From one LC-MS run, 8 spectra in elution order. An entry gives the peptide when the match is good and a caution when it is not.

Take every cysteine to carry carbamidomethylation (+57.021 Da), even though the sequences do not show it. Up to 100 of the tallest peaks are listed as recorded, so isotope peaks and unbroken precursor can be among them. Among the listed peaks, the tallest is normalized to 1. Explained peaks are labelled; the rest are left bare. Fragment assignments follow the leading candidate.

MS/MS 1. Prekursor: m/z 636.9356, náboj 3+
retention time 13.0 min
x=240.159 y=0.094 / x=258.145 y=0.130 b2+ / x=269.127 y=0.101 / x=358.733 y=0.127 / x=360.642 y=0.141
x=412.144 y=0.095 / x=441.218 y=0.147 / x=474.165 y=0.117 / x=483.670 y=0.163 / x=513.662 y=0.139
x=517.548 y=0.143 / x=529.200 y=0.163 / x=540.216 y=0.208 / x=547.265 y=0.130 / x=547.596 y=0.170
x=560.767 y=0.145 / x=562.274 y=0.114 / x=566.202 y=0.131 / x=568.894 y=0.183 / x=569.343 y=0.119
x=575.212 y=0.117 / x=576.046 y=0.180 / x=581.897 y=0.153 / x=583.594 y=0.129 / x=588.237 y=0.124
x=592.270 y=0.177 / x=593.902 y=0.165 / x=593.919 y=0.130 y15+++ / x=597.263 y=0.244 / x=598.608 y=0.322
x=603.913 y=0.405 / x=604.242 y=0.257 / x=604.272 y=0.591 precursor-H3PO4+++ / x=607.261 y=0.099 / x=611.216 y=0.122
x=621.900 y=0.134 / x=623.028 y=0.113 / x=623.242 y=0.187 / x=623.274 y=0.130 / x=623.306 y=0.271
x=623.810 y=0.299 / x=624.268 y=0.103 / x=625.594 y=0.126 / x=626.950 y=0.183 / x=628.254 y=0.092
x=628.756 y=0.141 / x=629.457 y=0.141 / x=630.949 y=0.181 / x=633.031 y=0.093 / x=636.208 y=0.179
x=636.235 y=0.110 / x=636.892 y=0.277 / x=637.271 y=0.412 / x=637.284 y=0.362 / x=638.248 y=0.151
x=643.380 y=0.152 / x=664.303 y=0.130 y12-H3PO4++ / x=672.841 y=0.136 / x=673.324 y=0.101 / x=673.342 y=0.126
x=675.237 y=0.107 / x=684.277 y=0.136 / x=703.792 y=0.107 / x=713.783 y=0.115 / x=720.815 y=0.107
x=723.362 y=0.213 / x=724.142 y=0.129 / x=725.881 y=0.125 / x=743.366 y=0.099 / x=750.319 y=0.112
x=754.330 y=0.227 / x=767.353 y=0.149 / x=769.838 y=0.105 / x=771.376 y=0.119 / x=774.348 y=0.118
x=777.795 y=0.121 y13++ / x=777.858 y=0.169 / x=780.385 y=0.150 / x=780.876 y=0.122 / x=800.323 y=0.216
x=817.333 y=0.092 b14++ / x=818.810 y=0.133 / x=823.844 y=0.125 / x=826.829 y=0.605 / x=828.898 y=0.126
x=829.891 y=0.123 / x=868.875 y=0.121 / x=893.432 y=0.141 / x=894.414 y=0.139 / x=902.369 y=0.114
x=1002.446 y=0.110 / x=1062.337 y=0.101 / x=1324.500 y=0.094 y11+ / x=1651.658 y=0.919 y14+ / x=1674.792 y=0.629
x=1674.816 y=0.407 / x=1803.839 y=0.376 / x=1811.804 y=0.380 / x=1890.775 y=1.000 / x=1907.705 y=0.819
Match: EKPETS(ph)TENHGDDLEK
Conf.: 60%
Not ruled out: EKPET(ph)STENHGDDLEK [20%]; EKPETST(ph)ENHGDDLEK [5%]
These differ only in where the modification sits.

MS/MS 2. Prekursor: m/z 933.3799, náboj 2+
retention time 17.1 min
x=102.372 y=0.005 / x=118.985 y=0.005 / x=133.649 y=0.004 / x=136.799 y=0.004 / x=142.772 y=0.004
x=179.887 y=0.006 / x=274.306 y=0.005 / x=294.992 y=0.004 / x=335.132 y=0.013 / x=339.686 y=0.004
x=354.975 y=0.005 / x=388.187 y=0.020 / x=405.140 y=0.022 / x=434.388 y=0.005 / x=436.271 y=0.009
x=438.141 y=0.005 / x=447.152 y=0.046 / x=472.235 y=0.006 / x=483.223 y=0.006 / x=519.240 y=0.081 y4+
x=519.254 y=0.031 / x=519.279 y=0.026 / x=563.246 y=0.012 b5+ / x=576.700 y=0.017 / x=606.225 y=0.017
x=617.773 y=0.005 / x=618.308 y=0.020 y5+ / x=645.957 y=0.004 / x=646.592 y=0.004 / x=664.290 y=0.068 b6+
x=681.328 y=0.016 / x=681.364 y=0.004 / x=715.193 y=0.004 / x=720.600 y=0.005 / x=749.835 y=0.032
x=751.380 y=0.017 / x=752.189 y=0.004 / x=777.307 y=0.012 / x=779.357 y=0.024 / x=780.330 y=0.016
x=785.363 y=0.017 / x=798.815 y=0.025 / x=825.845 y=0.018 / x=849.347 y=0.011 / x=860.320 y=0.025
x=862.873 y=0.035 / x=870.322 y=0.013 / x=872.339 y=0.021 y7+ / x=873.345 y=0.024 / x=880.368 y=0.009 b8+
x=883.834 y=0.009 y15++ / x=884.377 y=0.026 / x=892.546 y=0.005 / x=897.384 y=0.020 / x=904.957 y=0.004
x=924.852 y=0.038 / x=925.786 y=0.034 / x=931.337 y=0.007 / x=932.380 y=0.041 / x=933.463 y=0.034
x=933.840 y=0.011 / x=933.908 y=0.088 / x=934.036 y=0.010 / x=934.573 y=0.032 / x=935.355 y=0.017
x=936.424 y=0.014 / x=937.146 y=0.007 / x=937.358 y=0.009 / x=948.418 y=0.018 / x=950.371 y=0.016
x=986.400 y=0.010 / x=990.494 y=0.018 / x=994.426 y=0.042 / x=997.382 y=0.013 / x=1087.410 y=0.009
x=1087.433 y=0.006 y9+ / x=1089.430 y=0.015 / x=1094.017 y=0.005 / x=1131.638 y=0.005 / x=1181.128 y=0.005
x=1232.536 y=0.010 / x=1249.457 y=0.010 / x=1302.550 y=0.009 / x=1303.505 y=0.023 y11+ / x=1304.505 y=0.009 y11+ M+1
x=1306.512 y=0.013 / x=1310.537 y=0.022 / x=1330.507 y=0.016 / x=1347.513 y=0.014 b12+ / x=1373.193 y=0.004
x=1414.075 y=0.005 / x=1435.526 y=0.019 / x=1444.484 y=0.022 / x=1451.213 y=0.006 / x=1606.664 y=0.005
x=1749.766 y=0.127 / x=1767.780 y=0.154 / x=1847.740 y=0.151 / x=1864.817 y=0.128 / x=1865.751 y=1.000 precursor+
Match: VGNYETDTNS(ph)SVDQEK
Conf.: 55%
Not ruled out: VGNYETDTNSS(ph)VDQEK [35%]
These differ only in where the modification sits.

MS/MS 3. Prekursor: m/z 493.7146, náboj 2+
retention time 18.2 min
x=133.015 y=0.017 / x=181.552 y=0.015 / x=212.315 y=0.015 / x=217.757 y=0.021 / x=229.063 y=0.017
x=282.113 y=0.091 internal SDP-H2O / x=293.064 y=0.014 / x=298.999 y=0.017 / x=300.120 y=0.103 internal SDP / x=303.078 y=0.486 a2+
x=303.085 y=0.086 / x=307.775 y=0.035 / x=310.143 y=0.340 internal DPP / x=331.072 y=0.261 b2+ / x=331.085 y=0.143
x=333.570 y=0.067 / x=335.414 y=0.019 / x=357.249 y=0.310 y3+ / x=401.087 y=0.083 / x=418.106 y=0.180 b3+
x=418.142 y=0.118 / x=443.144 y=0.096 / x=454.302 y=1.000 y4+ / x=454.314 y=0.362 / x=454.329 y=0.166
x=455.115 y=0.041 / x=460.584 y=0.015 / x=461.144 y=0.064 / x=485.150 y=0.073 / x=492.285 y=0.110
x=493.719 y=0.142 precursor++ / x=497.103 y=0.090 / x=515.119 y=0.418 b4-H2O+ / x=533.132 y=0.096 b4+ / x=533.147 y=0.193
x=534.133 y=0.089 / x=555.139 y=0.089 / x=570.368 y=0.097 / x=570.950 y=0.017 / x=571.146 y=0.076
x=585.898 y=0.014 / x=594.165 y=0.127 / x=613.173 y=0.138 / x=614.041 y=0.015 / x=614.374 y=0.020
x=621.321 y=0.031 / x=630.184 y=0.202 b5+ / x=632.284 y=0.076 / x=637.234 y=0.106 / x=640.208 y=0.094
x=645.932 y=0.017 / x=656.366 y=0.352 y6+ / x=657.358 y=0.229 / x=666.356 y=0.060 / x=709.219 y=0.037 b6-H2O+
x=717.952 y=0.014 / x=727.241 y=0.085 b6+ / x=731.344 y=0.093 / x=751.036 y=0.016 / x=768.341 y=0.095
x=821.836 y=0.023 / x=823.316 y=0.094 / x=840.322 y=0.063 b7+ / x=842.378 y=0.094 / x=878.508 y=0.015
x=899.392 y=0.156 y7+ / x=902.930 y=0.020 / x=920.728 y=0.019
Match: SY(ph)SDPPLK
Conf.: 99%
Modifications: phosphorylation on Y2
Chemical formula: C41H64N9O17P
Precursor error: -1.1 ppm
Share of listed intensity explained: 54%
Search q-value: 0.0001

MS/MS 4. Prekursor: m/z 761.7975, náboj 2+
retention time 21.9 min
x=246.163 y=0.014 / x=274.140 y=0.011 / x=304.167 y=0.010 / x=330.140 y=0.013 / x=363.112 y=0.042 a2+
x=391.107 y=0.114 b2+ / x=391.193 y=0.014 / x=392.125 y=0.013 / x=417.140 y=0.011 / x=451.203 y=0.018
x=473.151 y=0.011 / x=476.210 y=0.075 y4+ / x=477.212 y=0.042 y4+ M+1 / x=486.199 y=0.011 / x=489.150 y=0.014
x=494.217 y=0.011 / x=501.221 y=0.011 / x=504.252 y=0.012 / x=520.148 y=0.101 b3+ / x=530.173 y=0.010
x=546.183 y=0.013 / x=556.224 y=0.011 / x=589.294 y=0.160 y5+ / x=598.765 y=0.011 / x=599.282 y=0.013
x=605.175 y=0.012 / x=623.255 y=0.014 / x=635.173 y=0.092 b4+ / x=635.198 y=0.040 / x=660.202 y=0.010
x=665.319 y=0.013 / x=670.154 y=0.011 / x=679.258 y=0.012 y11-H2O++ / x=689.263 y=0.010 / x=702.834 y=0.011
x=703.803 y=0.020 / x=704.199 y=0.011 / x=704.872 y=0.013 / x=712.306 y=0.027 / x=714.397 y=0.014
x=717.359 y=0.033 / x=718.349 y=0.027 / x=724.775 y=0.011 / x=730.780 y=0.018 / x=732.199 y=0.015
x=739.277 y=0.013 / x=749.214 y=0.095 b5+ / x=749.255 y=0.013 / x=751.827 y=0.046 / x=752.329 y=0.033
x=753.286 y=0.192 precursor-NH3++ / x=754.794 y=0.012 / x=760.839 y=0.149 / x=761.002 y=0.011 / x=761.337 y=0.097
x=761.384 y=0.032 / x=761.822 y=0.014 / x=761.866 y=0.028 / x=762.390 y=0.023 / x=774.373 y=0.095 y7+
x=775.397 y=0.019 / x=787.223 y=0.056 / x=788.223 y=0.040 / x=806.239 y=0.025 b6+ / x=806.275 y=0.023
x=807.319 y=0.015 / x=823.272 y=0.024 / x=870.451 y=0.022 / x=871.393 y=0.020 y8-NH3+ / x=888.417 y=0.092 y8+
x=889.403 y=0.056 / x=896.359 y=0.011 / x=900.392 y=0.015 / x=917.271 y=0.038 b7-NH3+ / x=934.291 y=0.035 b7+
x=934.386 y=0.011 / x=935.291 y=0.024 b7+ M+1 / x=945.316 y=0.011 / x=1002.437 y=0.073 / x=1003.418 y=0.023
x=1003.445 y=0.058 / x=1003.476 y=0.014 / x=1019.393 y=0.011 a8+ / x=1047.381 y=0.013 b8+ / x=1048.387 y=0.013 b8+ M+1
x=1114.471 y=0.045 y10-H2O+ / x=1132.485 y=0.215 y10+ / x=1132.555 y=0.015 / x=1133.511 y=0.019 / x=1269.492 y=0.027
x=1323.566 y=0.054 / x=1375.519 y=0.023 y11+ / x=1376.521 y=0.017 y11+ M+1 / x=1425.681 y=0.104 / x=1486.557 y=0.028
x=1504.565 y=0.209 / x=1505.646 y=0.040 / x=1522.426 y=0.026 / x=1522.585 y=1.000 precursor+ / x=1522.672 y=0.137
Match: FY(ph)EDNGQLDDAR
Conf.: 99%
Modifications: phosphorylation on Y2
Chemical formula: C61H88N17O27P
Precursor error: +2.1 ppm
Share of listed intensity explained: 55%
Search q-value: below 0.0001

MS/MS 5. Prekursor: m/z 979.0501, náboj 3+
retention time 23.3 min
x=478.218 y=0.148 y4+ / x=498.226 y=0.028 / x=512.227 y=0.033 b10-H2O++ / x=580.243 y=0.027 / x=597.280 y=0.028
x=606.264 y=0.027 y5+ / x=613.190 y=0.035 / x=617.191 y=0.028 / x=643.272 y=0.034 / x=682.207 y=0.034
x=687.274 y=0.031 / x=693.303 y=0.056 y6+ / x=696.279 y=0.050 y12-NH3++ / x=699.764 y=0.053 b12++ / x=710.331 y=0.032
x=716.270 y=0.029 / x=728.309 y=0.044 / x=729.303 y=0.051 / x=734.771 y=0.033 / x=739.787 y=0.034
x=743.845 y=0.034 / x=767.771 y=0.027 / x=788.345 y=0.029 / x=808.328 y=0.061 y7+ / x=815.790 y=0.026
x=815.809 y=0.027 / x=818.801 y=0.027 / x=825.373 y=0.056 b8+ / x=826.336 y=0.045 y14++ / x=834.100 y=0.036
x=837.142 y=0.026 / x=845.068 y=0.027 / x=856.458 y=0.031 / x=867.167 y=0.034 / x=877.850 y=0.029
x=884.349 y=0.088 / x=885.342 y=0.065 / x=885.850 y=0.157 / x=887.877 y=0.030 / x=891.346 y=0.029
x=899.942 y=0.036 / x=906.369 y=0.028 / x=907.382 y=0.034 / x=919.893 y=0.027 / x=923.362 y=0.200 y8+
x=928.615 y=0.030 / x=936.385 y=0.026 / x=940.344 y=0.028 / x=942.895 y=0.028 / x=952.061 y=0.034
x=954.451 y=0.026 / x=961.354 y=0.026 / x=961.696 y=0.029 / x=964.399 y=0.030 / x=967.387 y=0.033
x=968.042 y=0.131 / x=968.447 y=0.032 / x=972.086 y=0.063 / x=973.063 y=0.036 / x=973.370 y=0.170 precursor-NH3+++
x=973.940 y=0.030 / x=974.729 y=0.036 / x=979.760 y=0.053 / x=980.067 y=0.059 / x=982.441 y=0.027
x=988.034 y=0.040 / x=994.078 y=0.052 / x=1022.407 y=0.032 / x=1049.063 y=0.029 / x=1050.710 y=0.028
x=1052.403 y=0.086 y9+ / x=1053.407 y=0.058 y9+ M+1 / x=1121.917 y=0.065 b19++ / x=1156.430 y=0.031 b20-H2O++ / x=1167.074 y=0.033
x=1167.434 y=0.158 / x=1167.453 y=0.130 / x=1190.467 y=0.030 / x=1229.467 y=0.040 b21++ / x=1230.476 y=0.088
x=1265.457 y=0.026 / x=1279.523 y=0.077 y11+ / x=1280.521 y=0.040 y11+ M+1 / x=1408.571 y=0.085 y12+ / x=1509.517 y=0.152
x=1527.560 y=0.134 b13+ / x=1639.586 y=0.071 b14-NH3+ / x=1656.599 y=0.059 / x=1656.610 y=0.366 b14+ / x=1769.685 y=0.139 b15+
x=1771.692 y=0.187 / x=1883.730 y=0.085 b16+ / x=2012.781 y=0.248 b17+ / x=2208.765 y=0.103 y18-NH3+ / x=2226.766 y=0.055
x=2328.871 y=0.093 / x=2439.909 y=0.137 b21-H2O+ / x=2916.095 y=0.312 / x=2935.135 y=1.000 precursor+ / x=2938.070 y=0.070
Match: HSTSPSLDSEY(ph)NEELNEDDSQSDEK
Conf.: 98%
Modifications: phosphorylation on Y11
Chemical formula: C114H172N31O58P
Precursor error: +2.9 ppm
Share of listed intensity explained: 50%

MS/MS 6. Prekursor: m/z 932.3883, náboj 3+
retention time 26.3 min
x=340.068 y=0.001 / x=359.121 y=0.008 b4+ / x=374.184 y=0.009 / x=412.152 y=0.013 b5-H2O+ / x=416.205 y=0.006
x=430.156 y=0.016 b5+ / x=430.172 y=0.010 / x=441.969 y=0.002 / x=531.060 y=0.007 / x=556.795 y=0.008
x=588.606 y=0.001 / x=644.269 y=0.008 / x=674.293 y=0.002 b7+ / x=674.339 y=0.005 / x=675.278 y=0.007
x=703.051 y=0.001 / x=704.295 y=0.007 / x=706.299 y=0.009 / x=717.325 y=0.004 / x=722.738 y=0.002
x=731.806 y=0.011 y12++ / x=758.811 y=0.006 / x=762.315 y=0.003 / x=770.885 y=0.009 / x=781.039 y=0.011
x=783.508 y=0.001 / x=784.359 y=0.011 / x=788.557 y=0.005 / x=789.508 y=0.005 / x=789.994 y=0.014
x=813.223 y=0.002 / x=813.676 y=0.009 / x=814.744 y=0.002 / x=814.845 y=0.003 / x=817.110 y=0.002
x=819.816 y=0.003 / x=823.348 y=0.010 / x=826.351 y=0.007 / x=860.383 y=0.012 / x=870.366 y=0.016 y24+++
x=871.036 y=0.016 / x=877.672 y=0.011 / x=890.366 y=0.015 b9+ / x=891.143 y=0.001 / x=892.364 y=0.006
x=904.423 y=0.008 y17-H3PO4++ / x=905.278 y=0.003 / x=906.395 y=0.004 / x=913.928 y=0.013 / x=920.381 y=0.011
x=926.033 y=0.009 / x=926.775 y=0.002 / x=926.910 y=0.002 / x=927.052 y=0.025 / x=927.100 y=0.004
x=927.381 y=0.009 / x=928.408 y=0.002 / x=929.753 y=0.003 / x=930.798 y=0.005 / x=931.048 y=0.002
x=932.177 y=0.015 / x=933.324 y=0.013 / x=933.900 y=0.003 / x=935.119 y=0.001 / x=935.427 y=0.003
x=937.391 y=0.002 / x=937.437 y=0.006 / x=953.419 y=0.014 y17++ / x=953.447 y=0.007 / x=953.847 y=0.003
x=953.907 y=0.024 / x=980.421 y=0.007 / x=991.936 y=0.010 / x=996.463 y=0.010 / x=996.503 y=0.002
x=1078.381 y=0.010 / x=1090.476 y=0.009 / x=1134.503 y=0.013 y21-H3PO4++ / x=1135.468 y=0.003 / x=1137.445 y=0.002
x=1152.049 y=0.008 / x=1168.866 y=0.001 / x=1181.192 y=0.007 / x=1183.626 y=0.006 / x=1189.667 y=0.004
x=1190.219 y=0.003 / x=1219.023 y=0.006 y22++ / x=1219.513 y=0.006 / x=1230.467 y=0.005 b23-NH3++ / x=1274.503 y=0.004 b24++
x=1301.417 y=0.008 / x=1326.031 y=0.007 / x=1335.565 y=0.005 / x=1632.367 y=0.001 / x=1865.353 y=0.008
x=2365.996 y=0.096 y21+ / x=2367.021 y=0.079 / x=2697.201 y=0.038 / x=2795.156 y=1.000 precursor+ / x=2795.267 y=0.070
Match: GEGDAPFSEPGTTSTQRPS(ph)S(ph)PETATK
Conf.: 20%
Not ruled out: GEGDAPFSEPGTTST(ph)QRPSS(ph)PETATK [10%]; GEGDAPFSEPGTTSTQRPSS(ph)PETAT(ph)K [10%]; GEGDAPFSEPGTTSTQRPSS(ph)PET(ph)ATK [10%]
These differ only in where the modification sits.

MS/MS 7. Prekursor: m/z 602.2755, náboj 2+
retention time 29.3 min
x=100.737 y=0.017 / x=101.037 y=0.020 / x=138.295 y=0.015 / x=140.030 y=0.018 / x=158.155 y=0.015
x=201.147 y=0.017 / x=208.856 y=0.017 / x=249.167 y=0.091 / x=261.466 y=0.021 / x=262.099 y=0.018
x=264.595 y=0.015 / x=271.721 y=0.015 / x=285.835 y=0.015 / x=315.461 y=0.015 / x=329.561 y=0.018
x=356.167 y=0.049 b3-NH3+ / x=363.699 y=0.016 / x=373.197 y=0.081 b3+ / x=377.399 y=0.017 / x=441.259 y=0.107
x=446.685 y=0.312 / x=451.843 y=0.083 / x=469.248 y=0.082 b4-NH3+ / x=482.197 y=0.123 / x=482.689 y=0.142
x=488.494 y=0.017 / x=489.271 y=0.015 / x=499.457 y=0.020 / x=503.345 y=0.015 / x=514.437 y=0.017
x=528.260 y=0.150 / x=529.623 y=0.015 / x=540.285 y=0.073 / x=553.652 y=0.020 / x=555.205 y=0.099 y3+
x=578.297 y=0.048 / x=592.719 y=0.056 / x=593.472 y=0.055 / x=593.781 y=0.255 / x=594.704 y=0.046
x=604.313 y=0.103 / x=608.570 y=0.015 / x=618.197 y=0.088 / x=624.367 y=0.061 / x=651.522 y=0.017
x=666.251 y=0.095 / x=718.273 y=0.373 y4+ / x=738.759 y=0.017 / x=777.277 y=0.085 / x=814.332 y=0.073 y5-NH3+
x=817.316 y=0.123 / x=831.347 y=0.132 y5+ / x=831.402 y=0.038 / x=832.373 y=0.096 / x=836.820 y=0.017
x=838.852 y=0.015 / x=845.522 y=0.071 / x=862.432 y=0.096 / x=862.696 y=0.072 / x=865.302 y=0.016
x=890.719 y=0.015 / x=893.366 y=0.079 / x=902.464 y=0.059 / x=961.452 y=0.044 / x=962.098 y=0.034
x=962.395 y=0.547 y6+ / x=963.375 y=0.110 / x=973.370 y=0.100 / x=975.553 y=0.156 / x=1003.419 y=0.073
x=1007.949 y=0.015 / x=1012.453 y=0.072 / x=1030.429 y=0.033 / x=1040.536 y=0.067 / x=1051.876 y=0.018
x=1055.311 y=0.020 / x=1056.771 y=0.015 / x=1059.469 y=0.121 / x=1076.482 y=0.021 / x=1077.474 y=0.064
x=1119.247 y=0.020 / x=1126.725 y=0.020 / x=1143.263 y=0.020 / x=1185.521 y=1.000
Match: QLMLYY(ph)HR
Conf.: 95%
Modifications: phosphorylation on Y6
Chemical formula: C52H79N14O15PS
Precursor error: +4.7 ppm
Share of listed intensity explained: 22%
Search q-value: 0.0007

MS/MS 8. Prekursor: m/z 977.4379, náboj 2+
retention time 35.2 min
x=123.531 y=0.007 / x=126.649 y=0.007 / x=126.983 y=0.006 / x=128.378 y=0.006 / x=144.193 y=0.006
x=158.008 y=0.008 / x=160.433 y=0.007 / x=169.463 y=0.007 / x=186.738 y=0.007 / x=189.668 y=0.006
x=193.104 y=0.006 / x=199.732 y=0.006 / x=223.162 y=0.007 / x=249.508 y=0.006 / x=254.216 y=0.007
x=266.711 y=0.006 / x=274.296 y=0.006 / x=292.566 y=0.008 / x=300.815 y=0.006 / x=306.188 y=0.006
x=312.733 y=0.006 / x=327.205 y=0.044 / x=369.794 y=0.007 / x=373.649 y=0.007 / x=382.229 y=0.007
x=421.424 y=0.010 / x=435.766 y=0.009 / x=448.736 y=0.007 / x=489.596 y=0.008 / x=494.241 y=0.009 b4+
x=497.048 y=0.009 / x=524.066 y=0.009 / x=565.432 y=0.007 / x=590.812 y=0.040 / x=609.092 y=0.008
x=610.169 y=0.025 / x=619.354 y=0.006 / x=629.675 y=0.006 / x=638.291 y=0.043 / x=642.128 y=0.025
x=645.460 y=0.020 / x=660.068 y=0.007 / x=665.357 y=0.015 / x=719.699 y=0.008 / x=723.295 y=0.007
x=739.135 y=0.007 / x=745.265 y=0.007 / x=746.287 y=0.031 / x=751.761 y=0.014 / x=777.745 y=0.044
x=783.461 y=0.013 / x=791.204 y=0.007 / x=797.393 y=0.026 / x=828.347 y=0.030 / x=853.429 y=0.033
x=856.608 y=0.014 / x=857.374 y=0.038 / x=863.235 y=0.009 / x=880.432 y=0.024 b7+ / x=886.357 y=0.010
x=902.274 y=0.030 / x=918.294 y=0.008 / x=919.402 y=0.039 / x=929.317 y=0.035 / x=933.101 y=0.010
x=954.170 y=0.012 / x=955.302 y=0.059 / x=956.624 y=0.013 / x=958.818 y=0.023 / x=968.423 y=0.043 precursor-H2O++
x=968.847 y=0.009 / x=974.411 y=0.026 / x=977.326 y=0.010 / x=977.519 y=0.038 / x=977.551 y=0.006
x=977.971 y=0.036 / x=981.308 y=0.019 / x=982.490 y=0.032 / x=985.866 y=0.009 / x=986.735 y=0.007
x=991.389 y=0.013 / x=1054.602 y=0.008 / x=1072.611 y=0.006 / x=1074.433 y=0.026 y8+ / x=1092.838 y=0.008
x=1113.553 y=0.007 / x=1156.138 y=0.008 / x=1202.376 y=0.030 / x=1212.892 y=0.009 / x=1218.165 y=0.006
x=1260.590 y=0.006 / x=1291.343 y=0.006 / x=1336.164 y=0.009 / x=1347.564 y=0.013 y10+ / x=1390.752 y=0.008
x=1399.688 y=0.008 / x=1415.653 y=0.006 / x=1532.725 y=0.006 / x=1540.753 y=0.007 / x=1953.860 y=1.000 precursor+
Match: LQHDLSWT(ph)PYEDIEK
Conf.: 45%
Not ruled out: LQHDLSWTPY(ph)EDIEK [15%]
These differ only in where the modification sits.

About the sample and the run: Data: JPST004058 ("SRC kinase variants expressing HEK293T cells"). The sample derives from Homo sapiens. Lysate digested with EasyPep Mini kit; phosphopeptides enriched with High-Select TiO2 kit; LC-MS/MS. Recorded for this sample: strain: HEK293T; material: cell lysate; extract: TiO2 phosphopeptide enrichment. Enzymatic digestion was performed using trypsin.